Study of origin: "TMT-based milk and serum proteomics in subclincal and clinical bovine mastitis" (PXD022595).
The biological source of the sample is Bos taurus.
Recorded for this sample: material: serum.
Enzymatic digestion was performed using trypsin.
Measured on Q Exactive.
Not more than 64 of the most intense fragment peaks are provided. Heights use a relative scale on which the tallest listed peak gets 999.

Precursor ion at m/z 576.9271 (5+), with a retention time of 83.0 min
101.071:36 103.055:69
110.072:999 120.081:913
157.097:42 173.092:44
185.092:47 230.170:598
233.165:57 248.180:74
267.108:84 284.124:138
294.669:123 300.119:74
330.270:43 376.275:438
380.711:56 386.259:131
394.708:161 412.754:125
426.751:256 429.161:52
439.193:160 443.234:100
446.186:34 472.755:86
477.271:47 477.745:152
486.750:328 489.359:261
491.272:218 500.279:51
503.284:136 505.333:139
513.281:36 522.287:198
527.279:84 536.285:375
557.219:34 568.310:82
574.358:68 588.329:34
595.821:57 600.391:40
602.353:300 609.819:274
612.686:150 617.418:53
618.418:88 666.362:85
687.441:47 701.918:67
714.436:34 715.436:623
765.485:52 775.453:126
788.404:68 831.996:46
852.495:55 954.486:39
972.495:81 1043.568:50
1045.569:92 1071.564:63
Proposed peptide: (tmt)-RSDAEPSVFLFK(tmt)PSDEQLK(tmt) (very strong)
Mods: a TMT 6/10/11-plex tag on the N-terminus, a TMT 6/10/11-plex tag on K12 and a TMT 6/10/11-plex tag on K19
Formula: C122[13C]12H213N28[15N]3O38
Theoretical neutral mass: 2879.6001 Da
Share of listed intensity explained: 55%
Cleavages seen: 12 of 18
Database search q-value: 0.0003
Source protein: IGK protein (IGK, Q05B55)
Location: 133-151
Species: Bos taurus
Measured neutral mass: 2879.599 Da
Order not fixed by the main ion series: R1-D3, A4-E5, P13-E16
Ion assignments: Q immonium = 101.071 | F immonium = 120.081 | int(PS-28) = 157.097 | int(PS) = 185.092 | intact tag = 230.170 | b3^2+ = 294.669 | int(PSD) = 300.119 | y1 = 376.275 | b5^2+ = 394.708 | int(PSDE) = 429.161 | b6^2+ = 443.234 | b7-18^2+ = 477.745 | b7^2+ = 486.750 | y2 = 489.359 | int(FK(tmt)) = 505.333 | b8-18^2+ = 527.279 | b8^2+ = 536.285 | int(PSDEQ) = 557.219 | b3 = 588.329 | y3-17 = 600.391 | b9^2+ = 609.819 | b12^3+ = 612.686 | y3 = 617.418 | int(LFK(tmt)) = 618.418 | b10^2+ = 666.362 | y8^2+ = 701.918 | int(FLFK(tmt)) = 765.485 | y9^2+ = 775.453 | b5 = 788.404 | y10^2+ = 831.996 | b7-18 = 954.486 | b7 = 972.495 | a8 = 1043.568 | y7 = 1045.569 | b8 = 1071.564